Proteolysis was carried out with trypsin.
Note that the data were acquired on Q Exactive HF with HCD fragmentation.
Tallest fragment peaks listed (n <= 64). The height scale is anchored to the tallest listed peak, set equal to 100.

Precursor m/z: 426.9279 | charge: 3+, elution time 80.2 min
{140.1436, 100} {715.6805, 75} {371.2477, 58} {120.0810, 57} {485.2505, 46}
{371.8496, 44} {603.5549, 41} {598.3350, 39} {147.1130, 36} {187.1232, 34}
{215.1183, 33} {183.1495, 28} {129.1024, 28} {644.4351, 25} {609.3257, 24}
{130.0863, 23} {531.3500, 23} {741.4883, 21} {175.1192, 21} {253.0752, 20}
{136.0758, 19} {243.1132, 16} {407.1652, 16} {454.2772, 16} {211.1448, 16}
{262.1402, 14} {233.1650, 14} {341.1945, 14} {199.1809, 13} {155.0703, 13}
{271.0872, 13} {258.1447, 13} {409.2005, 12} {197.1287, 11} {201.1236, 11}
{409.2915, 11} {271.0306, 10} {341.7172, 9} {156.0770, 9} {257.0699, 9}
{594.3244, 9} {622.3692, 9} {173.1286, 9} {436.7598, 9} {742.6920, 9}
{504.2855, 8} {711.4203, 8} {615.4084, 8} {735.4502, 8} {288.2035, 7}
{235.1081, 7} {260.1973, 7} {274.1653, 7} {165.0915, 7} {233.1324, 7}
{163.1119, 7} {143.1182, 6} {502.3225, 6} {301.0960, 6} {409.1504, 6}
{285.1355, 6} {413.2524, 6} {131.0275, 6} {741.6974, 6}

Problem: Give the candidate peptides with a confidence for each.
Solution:
1) RPSLPALHFIK, probability 99%

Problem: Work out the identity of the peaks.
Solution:
- y1+, 147.1130
- y2+, 260.1973
- y7++, 413.2524
- b3+, 341.1945
- b4+, 454.2772
- b6+, 622.3692
- b7+, 735.4502
- b8++, 436.7598
- y1-H2O+, 129.1024
- y1-NH3+, 130.0863
- y6-NH3+, 711.4203
- imm(F), 120.0810

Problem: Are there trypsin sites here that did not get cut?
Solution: No.

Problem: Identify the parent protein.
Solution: Isoform IB of Tyrosine-protein kinase ABL1 (ABL1, P00519-2), residues 14 to 24.